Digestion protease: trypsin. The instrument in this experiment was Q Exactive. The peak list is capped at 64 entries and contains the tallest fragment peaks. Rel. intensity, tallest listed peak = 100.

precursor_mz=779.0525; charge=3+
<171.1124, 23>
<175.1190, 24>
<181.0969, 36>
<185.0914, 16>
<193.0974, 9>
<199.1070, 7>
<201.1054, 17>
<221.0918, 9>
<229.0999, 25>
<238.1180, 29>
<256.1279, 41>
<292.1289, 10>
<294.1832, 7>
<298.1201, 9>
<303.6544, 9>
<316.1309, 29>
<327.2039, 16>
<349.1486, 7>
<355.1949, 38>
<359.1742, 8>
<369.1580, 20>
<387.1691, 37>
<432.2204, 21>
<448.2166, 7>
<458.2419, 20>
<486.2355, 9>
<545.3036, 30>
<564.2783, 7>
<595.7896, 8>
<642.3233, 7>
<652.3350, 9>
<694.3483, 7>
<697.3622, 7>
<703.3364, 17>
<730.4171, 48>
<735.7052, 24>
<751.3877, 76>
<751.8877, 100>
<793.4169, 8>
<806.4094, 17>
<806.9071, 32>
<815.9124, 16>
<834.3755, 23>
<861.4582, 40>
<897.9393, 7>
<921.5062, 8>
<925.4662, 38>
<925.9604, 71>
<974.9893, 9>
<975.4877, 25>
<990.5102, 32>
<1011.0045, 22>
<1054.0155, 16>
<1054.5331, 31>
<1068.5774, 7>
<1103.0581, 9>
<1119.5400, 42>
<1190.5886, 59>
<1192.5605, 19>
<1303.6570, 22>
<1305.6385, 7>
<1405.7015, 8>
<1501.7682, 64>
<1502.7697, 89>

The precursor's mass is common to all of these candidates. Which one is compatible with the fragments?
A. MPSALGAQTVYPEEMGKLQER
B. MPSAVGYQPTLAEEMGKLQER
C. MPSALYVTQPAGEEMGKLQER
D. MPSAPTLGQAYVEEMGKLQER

It is B, MPSAVGYQPTLAEEMGKLQER.

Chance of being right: 99%
Fragment assignments: 175.1190 is y1; 432.2204 is y3; 545.3036 is y4; 730.4171 is y6; 861.4582 is y7; 990.5102 is y8; 1119.5400 is y9; 1190.5886 is y10; 595.7896 is y10^2; 1303.6570 is y11; 652.3350 is y11^2; 1501.7682 is y13; 751.3877 is y13^2; 925.4662 is y16^2; 974.9893 is y17^2; 1054.0155 is y19^2; 229.0999 is b2; 316.1309 is b3; 387.1691 is b4; 486.2355 is b5; 834.3755 is b8; 694.3483 is y12-NH3^2; 806.4094 is y14-H2O^2; 806.9071 is y14-NH3^2; 298.1201 is b3-H2O; 369.1580 is b4-H2O; 201.1054 is a2; 359.1742 is a4; 458.2419 is a5; 171.1124 is internal-AV; 181.0969 is internal-PT-H2O; 185.0914 is internal-PS; 193.0974 is internal-GY-CO; 199.1070 is internal-PT; 221.0918 is internal-GY; 238.1180 is internal-PSA-H2O; 256.1279 is internal-PSA; 292.1289 is internal-YQ; 349.1486 is internal-GYQ; 355.1949 is internal-PSAV; 448.2166 is internal-VGYQ; 751.8877 is y13^2 13C; 925.9604 is y16^2 13C; 1502.7697 is y13 13C